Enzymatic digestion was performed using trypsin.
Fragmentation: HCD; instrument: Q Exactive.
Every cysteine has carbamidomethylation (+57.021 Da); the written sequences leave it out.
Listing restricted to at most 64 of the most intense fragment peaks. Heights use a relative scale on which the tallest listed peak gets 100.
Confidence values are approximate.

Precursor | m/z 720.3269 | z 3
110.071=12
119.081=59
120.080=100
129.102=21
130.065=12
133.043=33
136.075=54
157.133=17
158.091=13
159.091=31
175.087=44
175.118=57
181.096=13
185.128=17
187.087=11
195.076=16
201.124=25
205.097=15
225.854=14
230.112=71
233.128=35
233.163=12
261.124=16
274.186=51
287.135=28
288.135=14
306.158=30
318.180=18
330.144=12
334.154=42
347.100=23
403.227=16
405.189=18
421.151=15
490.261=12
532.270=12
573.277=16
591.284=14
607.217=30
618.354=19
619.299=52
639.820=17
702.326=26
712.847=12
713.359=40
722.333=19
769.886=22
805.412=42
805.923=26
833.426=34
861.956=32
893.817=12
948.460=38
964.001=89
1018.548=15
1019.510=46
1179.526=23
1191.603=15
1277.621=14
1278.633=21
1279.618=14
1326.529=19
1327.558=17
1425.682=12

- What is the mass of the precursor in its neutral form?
  Neutral mass = 3 × (m/z − 1.00728) = 2157.959 Da.

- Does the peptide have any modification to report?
  The answer is no.

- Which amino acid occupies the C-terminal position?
  Arginine, written R.

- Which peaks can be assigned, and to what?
  y1: 175.118
y2: 274.186
y3: 403.227
y4: 532.270
y5: 619.299
y7: 833.426
y8: 948.460
y10: 1179.526
b2: 334.154
b3: 405.189
b5: 591.284
b11: 1326.529
y1-NH3: 158.091
b5-H2O: 573.277
b6-H2O: 702.326
a2: 306.158
int. PY-CO: 233.128
int. PY: 261.124
int. CAD: 347.100
int. PYC: 421.151
int. PYCAD: 607.217
F immonium: 120.080
C(cam) immonium: 133.043
Y immonium: 136.075
W immonium: 159.091

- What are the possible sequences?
  * FWASVEPYCADITSEEVR: 99%
Probable co-eluting peptide: TQGFLALFSGDTGEIKSEVR, charge 3, m/z 719.04; its peaks: b2 230.112, b3 287.135, y4 490.261, y5 618.354, y9 1018.548, y12 1277.621